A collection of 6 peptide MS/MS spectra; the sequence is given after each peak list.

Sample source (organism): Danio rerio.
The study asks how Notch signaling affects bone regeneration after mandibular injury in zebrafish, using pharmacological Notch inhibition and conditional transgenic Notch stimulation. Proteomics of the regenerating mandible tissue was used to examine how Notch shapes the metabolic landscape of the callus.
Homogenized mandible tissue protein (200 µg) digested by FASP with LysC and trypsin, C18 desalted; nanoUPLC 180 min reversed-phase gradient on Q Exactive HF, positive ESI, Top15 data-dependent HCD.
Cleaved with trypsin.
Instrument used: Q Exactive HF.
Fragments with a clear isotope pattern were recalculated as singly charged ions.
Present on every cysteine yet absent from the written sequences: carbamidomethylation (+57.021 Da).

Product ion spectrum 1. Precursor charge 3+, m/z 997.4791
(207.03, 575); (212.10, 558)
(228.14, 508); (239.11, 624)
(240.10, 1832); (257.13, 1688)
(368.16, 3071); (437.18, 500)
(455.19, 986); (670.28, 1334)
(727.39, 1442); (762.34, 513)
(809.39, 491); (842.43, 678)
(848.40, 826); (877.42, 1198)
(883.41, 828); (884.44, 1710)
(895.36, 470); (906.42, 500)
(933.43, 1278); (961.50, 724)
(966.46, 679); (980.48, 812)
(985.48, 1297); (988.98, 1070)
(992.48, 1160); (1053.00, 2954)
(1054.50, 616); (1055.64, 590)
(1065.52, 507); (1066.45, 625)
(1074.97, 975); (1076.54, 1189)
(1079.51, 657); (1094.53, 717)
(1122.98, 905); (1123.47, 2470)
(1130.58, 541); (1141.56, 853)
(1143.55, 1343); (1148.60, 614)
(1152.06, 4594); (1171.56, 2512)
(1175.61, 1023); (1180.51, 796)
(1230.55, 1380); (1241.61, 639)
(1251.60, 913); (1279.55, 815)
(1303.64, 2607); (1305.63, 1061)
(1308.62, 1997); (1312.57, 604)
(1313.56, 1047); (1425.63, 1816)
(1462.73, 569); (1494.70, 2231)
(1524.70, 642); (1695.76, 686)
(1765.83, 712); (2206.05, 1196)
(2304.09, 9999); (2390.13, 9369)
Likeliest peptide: QQQSQSPTPEIAAEWHSLEDFYNRK with an M+1 precursor (90%)
Modified residues: none | Source protein: 26S proteasome non-ATPase regulatory subunit 13 (psmd13, Q7ZU69) | Taxon: Danio rerio
Peaks accounted for:
  239.11 b2-H2O
  240.10 b2-NH3
  257.13 b2
  368.16 b3-NH3
  455.19 b4-NH3
  670.28 b6-NH3
  727.39 y5
  842.43 y6
  883.41 y14 2+
  1053.00 y17 2+
  1094.53 y18-H2O 2+
  1143.55 y19-NH3 2+
  1152.06 y19 2+
  1171.56 y9
  1308.62 y10
  1494.70 y11
  1765.83 y14
  2206.05 y18
  2390.13 y20

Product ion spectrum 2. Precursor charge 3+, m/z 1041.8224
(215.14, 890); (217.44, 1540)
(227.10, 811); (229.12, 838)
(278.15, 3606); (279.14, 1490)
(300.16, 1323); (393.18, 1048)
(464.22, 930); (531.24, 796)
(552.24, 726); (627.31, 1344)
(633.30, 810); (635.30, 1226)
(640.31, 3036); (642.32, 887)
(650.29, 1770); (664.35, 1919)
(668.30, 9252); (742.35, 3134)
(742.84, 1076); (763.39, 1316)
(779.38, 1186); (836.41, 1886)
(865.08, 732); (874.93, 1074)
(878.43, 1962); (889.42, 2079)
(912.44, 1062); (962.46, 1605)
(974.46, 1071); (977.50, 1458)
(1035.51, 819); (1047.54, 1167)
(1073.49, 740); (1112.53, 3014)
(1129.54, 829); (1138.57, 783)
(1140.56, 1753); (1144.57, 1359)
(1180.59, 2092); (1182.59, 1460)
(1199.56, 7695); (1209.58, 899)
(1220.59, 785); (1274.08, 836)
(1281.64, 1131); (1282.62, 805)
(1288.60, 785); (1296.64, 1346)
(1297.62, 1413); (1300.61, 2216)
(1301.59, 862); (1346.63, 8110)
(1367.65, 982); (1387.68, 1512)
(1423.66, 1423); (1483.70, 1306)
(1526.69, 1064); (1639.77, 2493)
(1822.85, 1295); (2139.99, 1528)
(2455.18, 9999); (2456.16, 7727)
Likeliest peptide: SSGDLAHPLVYCPELHFSEFTSALADMK with an M+1 precursor (99%)
Modified residues: only the fixed ones | Source protein: Aminopeptidase-like 1 (npepl1, Q561T4) | Taxon: Danio rerio
Peaks accounted for:
  227.10 int. PE
  229.12 int. DL
  278.15 y2
  300.16 int. DLA
  393.18 y3
  464.22 y4
  531.24 b6
  633.30 int. PLVYC
  640.31 a7
  650.29 b7-H2O
  668.30 b7
  742.35 y13 2+
  836.41 y8
  878.43 b9
  962.46 b17 2+
  977.50 b10
  1073.49 y18 2+
  1112.53 y10
  1140.56 b11
  1199.56 y11
  1296.64 y22 2+
  1300.61 b12
  1346.63 y12
  1483.70 y13
  1526.69 b14
  1639.77 b15
  1822.85 y16
  2139.99 b19
  2455.18 y21

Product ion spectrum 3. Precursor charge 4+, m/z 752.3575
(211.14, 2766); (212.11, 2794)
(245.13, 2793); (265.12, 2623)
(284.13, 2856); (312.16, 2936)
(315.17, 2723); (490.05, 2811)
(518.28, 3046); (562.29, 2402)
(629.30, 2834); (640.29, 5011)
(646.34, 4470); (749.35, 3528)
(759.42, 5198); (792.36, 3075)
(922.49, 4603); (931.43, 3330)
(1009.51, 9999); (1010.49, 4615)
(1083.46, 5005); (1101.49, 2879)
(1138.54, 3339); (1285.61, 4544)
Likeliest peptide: QESYQHIVDYIDTQFESYLQEELK with an M+1 precursor (85%); none of these (15%)
Modified residues: none | Source protein: Septin (septin10, Q568B3) | Taxon: Danio rerio
Peaks accounted for:
  315.17 y5-NH3 2+
  518.28 y4
  629.30 y5-NH3
  646.34 y5
  749.35 y12-NH3 2+
  759.42 y6
  922.49 y7
  1009.51 y8
  1083.46 b9-NH3
  1138.54 y9
  1285.61 y10

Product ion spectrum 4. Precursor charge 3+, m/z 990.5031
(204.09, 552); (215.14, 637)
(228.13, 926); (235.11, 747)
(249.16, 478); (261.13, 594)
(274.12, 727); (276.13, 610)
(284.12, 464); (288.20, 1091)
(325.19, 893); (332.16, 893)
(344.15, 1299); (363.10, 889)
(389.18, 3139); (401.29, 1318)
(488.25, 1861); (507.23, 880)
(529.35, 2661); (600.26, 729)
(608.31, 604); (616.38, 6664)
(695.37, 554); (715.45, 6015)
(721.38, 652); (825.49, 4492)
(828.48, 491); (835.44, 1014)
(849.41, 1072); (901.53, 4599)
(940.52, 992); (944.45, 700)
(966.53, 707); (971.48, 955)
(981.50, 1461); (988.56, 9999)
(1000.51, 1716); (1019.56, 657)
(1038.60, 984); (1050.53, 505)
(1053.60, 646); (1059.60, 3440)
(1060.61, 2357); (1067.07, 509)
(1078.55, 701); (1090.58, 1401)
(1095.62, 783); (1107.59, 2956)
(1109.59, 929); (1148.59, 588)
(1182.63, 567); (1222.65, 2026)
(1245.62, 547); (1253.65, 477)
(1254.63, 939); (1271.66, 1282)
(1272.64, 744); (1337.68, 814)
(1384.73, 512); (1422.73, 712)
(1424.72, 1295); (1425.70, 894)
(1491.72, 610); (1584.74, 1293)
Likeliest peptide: LGTPGEIANLAAYLCSDYASWVSGAIIR with an M+1 precursor (99%)
Modified residues: only the fixed ones | Source protein: 2,4-dienoyl-CoA reductase [(3E)-enoyl-CoA-producing], mitochondrial (decr1, A0A8M1N0E2) | Taxon: Danio rerio
Peaks accounted for:
  228.13 int. NL
  235.11 int. AY
  274.12 int. LC
  284.12 int. PGE
  288.20 y2
  363.10 int. CSD
  401.29 y3
  529.35 y5
  616.38 y6
  715.45 y7
  835.44 b9-H2O
  849.41 y15 2+
  901.53 y8
  966.53 b10
  988.56 y9
  1019.56 b11-H2O
  1059.60 y10
  1222.65 y11
  1253.65 b13-H2O
  1254.63 b13-NH3
  1271.66 b13
  1337.68 y12
  1424.72 y13
  1584.74 y14

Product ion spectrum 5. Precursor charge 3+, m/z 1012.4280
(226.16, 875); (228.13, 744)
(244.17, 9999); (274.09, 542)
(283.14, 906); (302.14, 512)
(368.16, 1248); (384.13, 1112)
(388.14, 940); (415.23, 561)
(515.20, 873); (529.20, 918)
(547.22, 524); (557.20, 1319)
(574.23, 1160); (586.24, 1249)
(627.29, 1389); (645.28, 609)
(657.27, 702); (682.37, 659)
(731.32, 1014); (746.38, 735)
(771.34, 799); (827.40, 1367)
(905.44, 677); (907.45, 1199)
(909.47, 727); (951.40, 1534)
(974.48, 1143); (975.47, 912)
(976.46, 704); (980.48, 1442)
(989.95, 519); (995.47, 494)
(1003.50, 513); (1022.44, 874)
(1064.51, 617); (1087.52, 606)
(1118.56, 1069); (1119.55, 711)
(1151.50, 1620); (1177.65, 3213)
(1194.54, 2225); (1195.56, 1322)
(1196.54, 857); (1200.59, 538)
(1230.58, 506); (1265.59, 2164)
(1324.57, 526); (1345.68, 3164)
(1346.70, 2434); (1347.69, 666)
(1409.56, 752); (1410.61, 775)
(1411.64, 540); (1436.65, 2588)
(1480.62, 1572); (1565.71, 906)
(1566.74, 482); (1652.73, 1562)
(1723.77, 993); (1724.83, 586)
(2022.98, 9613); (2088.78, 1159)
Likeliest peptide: GTDNWEGDCYIASGNEAGYFSIHMDPK with an M+1 precursor (90%)
Modified residues: only the fixed ones | Source protein: Desmoglein-2.1 (dsg2.1, H2EQR6) | Taxon: Danio rerio
Peaks accounted for:
  226.16 y2-H2O
  244.17 y2
  368.16 int. GYF
  384.13 int. HMD
  388.14 b4
  557.20 b5-NH3
  574.23 b5
  627.29 y5
  827.40 y7
  974.48 y8
  1119.55 y9-H2O
  1194.54 y10
  1265.59 y11
  1480.62 y26-NH3 2+
  1565.71 y14
  1652.73 y15
  1723.77 y16

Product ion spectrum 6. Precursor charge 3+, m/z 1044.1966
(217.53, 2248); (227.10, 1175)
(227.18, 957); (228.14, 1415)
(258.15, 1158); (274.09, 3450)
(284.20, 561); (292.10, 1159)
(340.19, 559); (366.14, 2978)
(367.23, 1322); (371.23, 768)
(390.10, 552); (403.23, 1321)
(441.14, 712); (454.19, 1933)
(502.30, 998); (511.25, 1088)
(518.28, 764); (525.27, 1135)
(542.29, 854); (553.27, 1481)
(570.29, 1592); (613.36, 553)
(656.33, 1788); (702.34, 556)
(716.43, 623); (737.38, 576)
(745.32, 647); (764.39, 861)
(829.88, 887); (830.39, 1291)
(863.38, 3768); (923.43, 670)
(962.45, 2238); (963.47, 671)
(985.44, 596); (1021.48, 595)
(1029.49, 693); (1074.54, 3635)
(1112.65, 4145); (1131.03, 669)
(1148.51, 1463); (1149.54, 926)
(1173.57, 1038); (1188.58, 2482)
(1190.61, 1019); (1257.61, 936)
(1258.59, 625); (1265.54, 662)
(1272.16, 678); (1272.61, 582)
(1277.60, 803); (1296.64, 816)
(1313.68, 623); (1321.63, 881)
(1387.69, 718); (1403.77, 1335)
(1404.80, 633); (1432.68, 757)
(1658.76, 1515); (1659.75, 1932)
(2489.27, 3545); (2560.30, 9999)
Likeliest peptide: VGAENVAIVEPSEMHYYQPIWTLVGAGAK with an M+1 precursor (90%)
Modified residues: none | Source protein: Sulfide:quinone oxidoreductase, mitochondrial (sqor, F1QYT2) | Taxon: Danio rerio
Peaks accounted for:
  227.10 int. EP
  228.14 b3
  258.15 y3-NH3
  284.20 int. VAI
  371.23 int. TLVG
  403.23 y5
  454.19 b5-NH3
  502.30 y6
  553.27 b6-NH3
  570.29 b6
  716.43 y8
  737.38 b8-NH3
  1074.54 y19 2+
  1112.65 y11
  1188.58 y21 2+
  1403.77 y13
  2489.27 y22
  2560.30 y23